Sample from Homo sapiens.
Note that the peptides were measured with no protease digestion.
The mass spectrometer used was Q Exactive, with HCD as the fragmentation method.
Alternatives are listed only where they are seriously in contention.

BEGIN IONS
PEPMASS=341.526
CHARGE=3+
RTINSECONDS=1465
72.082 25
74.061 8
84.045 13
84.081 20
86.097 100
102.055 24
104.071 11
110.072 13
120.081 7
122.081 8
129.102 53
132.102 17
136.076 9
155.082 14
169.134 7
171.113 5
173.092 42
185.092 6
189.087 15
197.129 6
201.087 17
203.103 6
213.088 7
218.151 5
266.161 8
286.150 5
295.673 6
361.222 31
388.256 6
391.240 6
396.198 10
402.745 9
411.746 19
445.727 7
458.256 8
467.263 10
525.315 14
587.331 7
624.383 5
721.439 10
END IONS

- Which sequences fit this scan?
  AETPVHKQI, probability 99%

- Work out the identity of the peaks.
  imm L/I 86.10 | a2 173.09 | y6++ 361.22 | imm V 72.08 | imm E 102.06 | imm K-NH3 84.08 | y7++ 411.75 | b2 201.09 | y1 132.10 | y4 525.32 | imm H 110.07 | imm E-H2O 84.05 | y6 721.44 | y8-H2O++ 467.26 | y7-H2O++ 402.75 | int(HK) 266.16 | imm T 74.06 | int(PV-CO) 169.13 | y3 388.26 | int(PV) 197.13 | y5 624.38

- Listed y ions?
  y1, y3, y4, y5, y6 and y7.

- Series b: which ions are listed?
  b2.